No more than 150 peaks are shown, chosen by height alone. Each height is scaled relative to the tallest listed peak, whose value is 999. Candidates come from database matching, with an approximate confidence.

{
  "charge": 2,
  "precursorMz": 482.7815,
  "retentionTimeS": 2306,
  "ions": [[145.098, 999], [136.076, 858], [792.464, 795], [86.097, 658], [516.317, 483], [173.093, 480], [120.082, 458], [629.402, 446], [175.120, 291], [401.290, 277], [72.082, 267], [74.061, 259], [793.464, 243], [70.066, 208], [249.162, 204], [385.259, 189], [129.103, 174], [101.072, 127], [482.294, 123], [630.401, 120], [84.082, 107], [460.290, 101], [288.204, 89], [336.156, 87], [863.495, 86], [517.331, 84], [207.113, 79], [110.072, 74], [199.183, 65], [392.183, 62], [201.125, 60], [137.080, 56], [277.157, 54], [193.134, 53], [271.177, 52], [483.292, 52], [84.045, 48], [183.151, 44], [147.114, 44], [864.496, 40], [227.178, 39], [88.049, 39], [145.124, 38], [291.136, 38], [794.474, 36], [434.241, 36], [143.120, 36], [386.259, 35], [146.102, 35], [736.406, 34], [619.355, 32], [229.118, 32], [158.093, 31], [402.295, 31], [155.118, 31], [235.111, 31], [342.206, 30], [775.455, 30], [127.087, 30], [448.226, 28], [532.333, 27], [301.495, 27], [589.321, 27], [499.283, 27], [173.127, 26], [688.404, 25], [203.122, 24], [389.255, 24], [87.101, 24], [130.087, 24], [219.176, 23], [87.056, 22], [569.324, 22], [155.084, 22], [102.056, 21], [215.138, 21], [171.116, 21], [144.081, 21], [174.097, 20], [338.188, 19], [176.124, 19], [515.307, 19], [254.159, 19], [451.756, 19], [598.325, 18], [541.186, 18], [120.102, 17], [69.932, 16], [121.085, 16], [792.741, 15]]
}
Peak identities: y(1) +R (175.120), y(2) +L (288.204), y(3) +L (401.290), y(4) +D (516.317), y(5) +L (629.402), y(6) +Y (792.464), y(7) +A (863.495), b(2) +TA (173.093), b(3) +Y (336.156), y(1)-17 (158.093), y(2)-17 (271.177), b(2)-18 (155.084), a(1) (74.061), a(2) (145.098), int(LL-28) (199.183), int(LD-28) (201.125), int(AY-28) (207.113), int(LL) (227.178), int(LD) (229.118), int(AY) (235.111), int(YL-28) (249.162), int(YL) (277.157), int(LDL) (342.206), int(YLD) (392.183), immonium L/I (86.097), immonium Y (136.076), immonium L/I+i (87.101), immonium Y+i (137.080), a(2)+i (146.102), b(2)+i (174.097), y(1)+i (176.124), y(3)+i (402.295), y(5)+i (630.401), y(6)+i (793.464), y(6)+2i (794.474), y(7)+i (864.496)
Peptide: TAYLDLLR
Conf.: confident, 99%
Modified residues: none; Calculated monoisotopic mass: 963.5389 Da; Error: +9.9 ppm; Matched intensity: 70%; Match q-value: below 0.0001; Organism: Homo sapiens; Observed mass: 963.548 Da

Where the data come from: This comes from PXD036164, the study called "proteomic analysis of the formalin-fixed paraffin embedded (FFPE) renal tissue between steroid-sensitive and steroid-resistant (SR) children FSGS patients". The material is from Homo sapiens. Sample conditions: material: kidney biopsy, formalin-fixed paraffin-embedded; clinical group: focal segmental glomerulosclerosis (children). The protease used was trypsin. For these measurements the instrument was Q Exactive HF and fragmentation was done by HCD.